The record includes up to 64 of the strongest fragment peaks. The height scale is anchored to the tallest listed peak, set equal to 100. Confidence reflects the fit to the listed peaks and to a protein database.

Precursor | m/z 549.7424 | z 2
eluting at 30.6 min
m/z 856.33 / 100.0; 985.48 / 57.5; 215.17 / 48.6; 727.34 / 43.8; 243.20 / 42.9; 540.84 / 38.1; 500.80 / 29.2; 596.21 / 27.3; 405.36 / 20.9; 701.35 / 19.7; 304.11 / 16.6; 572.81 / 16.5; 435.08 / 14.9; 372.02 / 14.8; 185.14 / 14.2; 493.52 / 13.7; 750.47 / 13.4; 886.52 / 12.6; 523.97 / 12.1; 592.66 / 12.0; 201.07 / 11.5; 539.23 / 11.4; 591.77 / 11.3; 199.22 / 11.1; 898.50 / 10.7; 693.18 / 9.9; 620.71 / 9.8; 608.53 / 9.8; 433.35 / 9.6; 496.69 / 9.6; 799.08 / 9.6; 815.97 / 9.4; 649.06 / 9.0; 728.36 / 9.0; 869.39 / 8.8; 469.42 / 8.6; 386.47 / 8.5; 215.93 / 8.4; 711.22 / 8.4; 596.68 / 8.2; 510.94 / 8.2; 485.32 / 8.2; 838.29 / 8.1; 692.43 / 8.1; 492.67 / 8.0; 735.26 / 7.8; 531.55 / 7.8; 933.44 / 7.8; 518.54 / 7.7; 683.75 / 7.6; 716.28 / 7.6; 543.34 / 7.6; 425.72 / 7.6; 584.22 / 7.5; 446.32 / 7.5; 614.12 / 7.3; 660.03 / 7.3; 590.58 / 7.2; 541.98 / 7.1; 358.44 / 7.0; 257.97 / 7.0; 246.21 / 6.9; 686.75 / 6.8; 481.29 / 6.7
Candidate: LEEMYEER
Estimated probability: 99%
Modified residues: none | Calculated mass: 1097.4699 Da | Error: +0.3 ppm | Explained intensity: 43% | Bond coverage: 5 of 7 | Species: Mus musculus
Ion assignments: 215.17 is a2; 243.20 is b2; 304.11 is y2; 372.02 is b3; 540.84 is prec-H2O++; 596.21 is y4; 727.34 is y5; 728.36 is y5 iso1; 838.29 is y6-H2O; 856.33 is y6; 985.48 is y7

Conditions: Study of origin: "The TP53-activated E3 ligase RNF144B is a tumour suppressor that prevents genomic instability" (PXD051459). Sample from Mus musculus. Experimental condition: material: oncogene-expressing (E1A, HRas G12V) mouse embryonic fibroblasts; genotype: control shRNA (Renilla); medium: DMEM with 10% FBS. The peptides come from proteins digested with trypsin. Precursors were fragmented using HCD; instrument: Orbitrap Eclipse. MS2 resolution: low (0.5 m/z tolerance).